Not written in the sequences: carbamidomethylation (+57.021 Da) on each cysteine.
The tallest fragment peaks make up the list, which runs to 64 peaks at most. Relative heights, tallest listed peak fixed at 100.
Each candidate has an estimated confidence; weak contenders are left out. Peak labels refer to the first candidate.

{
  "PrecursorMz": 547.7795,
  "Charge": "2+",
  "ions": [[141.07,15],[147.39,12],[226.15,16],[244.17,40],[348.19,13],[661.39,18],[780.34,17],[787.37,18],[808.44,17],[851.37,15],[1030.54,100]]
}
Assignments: b2-18 (141.07), y3 (348.19), y6 (661.39), y7 (808.44)
Peptide: GTQM(ox)ITVNSK (90%)
PTMs: oxidation on M4; Molecular formula: C44H79N13O17S; Bonds covered: 3 of 9; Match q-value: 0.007; Source protein: WD repeat-containing protein 82 (LOC113501566, A0A7E5WCY0)

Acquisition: Organisms in this study: Spodoptera frugiperda and Trichoplusia ni. The sample: strain: High Five; material: cells; extract: tryptic peptides, high pH reversed-phase prefractionated; method: MaxQuant Andromeda peak list, HCD FTMS. Proteins were subjected to digestion with trypsin. Processing: isotope clusters collapsed and converted to charge 1; other peaks left as measured.